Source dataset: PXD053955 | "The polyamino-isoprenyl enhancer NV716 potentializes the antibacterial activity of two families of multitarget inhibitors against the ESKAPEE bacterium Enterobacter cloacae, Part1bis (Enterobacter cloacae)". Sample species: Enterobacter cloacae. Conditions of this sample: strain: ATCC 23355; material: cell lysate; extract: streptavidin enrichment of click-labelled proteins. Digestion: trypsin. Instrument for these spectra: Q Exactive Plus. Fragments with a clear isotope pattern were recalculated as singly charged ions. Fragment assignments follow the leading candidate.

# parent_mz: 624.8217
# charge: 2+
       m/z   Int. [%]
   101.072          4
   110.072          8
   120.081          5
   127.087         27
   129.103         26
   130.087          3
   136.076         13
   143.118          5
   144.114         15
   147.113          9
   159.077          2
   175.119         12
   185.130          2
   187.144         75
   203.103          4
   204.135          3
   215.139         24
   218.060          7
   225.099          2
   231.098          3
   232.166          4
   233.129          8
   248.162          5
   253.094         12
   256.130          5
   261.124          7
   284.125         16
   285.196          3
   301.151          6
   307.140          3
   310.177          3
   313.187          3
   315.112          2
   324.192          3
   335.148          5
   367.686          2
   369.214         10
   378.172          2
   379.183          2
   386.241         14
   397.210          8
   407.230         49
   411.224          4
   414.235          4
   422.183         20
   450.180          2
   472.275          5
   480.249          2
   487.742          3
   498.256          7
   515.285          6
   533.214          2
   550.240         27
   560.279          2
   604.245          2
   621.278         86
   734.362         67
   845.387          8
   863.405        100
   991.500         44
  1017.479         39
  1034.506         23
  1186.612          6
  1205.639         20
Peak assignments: 101.072 = Imm-Q, 175.119 = y1, 185.130 = internal IA, 187.144 = a2, 215.139 = b2, 301.151 = internal K(carb)E, 313.187 = internal IAQ, 335.148 = y2, 367.686 = y6^2, 369.214 = b3-17, 386.241 = b3, 414.235 = b7^2, 422.183 = y3, 498.256 = b4-17, 515.285 = b4, 533.214 = y4-17, 550.240 = y4, 604.245 = y5-17, 621.278 = y5, 734.362 = y6, 845.387 = y7-18, 863.405 = y7, 1017.479 = y8-17, 1034.506 = y8
Best hit: TLK(carb)EIAQSC(cam)R
Confidence: fairly confident, 90%
Other possibilities: none found
Modified residues: carbamylation on K3 and carbamidomethylation on C9
Monoisotopic mass: 1247.6292 Da
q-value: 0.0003
Protein match: Glutamate--tRNA ligase (gltX, A0A7H8UFD4)
Protein positions: 353-362
Taxon: Enterobacter cloacae
Order taken from the database: T1-L2